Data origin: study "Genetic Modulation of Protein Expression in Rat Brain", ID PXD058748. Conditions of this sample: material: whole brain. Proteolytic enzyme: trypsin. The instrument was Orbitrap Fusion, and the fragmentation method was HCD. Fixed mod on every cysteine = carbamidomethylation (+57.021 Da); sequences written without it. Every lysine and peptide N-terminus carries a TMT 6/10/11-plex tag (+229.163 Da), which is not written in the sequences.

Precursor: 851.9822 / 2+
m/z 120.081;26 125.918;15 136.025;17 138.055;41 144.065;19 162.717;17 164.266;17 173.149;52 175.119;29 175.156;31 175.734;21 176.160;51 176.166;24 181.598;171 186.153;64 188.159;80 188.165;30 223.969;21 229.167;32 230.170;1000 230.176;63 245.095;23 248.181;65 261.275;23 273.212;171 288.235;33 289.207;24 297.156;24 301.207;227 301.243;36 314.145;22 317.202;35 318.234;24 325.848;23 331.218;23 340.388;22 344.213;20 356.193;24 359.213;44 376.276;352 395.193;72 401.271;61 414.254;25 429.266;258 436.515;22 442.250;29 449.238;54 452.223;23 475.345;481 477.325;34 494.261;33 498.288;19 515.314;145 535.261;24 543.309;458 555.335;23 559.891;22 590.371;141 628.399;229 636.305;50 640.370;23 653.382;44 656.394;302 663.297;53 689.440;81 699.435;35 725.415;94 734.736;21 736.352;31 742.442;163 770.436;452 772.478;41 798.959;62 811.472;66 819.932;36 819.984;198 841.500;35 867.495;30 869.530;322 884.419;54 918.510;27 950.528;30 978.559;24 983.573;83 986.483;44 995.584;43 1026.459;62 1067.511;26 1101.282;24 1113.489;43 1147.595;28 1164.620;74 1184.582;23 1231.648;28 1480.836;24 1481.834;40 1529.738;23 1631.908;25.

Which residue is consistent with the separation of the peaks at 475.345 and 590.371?
Gap of 115.026 observed, consistent with residue mass 115.027 for aspartate (D).

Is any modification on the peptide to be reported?
Yes, as follows: oxidation on M7.

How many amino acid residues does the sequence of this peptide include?
Number of residues: 11.

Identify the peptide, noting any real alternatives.
AQNLNPM(ox)VDVK, secure

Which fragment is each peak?
y1 = 376.276, y2 = 475.345, y3 = 590.371, y4 = 689.440, b1 = 301.207, b2 = 429.266, b3 = 543.309, b4 = 656.394, b5 = 770.436, b6 = 867.495, y5-CH4SO = 772.478, y6-CH4SO = 869.530, y7-CH4SO = 983.573, b7-CH4SO = 950.528, b9-CH4SO = 1164.620, a1 = 273.212, a2 = 401.271, a3 = 515.314, a4 = 628.399, a5 = 742.442, parent-CH4SO^2 = 819.984, QNL internal = 356.193, whole tag = 230.170

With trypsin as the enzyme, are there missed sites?
The peptide contains none.

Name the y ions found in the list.
y1, y2, y3 and y4.